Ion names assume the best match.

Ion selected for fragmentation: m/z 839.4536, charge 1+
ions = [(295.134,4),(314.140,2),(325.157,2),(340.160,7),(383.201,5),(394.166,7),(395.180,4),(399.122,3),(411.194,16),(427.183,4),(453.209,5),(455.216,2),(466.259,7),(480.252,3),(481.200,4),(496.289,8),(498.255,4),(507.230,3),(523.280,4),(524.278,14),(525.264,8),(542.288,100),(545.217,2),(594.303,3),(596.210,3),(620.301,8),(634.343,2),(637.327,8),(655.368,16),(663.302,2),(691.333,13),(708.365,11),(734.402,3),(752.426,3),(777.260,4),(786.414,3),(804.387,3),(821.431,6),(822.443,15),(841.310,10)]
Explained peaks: 542.288 [y6], 655.368 [y7], 752.426 [y8], 466.259 [b5], 523.280 [b6], 637.327 [b7], 708.365 [b8], 525.264 [y6-17], 620.301 [b7-17], 691.333 [b8-17], 821.431 [precursor-18], 822.443 [precursor-17], 314.140 [int(AGNA)], 340.160 [int(PAGN)], 411.194 [int(PAGNA)]
Sequence: SPLPAGNAL
Certainty: 99%
Could also be: -
PTMs: none; Molecular formula: C37H62N10O12; Calculated mass: 838.4549 Da; Precursor mass error: -10.2 ppm; Explained intensity: 68%; Bond coverage: 7 of 8; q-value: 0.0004; From protein: Tubulin epsilon and delta complex protein 1 (TEDC1, Q86SX3); Residues: 62-70; Organism: Homo sapiens; Precursor neutral mass: 838.446 Da; Residues whose order the peaks leave open: P4-A5

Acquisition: The sample was taken from Homo sapiens. Experimental condition: material: pleural effusion cells; clinical group: epithelioid malignant pleural mesothelioma; extract: HLA class I peptides (W6/32 immunoprecipitation). No protease was used to prepare these peptides. Measured on Bruker Daltonics timsTOF series.